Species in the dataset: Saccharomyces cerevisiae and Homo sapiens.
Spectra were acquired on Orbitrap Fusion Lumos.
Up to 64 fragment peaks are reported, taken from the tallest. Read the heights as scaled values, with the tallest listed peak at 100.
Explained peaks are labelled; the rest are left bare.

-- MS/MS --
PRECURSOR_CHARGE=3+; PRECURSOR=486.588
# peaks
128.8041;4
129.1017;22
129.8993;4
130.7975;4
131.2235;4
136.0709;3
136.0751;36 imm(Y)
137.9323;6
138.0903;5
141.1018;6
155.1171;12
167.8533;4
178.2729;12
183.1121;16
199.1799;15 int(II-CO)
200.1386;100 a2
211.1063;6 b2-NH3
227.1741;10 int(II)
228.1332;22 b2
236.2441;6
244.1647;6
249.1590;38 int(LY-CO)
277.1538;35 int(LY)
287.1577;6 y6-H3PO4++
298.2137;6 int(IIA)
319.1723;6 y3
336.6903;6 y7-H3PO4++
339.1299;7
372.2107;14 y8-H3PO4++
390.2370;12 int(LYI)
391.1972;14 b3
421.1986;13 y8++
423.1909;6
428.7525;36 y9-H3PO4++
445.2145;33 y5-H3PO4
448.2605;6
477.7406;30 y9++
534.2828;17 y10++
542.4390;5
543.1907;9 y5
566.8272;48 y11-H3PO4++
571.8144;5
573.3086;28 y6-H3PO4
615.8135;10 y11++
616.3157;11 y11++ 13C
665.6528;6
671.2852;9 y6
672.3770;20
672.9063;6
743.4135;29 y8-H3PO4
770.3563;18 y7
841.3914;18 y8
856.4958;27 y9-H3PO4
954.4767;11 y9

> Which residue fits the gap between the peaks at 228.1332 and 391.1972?
The spacing of 163.0640 matches tyrosine (Y), whose residue mass is 163.0633.

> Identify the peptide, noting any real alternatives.
NLYIIAVKGS(+79.97)GSR
Assignment confidence: 0.85
Other possibilities: NLYIIAVKGSGS(+79.97)R - 0.10

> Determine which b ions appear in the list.
b2 and b3.

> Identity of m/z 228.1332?
mz=228.1332; ion=b2; description=the first 2 residues (NL), charge 1+

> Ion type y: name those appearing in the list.
y3, y5, y6, y7, y8, y9, y10 and y11.

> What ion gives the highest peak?
m/z 200.1386 corresponds to a2, i.e. the first 2 residues (NL), charge 1+, minus CO.